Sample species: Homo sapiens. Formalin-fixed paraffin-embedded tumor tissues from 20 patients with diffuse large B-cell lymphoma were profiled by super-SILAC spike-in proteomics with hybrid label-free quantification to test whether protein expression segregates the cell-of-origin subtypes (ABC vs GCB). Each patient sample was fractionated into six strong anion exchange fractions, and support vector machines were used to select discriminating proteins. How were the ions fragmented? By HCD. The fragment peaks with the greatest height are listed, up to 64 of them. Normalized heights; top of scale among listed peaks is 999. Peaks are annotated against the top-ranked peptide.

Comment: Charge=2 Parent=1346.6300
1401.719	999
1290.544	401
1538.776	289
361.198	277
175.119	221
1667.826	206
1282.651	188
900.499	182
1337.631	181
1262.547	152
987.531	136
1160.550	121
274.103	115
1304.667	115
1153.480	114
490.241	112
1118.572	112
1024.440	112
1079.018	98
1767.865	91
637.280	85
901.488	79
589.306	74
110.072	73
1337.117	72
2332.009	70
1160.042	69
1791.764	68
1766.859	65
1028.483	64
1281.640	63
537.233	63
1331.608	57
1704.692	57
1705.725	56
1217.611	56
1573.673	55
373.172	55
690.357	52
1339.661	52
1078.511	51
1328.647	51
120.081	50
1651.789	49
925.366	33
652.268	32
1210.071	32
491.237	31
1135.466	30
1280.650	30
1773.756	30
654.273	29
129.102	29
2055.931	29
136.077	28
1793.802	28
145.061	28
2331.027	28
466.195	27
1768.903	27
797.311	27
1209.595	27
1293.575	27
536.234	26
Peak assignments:
* 110.07 = immonium H
* 136.08 = immonium Y
* 145.06 = b2
* 175.12 = y1
* 274.10 = b3
* 361.20 = y2
* 373.17 = b4
* 490.24 = y3
* 536.23 = b5
* 537.23 = b5 13C
* 589.31 = y4
* 637.28 = b6
* 690.36 = y5
* 797.31 = b7
* 900.50 = y7
* 925.37 = b8
* 987.53 = y8
* 1024.44 = b9
* 1078.51 = y18++
* 1079.02 = y18++ 13C
* 1118.57 = y9
* 1135.47 = b10-H2O
* 1153.48 = b10
* 1160.04 = y19++
* 1160.55 = y19++ 13C
* 1209.60 = y20++
* 1262.55 = a11
* 1290.54 = b11
* 1304.67 = y11
* 1337.12 = parent-H2O++
* 1337.63 = parent-NH3++
* 1401.72 = y12
* 1538.78 = y13
* 1573.67 = b14
* 1667.83 = y14
* 1773.76 = b16-H2O
* 1791.76 = b16
* 2331.03 = b21
Leading candidate: SGEVYTC(cam)QVEHPSVMSPLTVEWR at M+1 (confidence 0.90)
Molecular formula: C117H179N31O38S2
Explained intensity: 78%
Observed mass: 2691.245 Da (M+1 peak)
Stretches of unproven order: S1-G2, S13-V14, P17-L18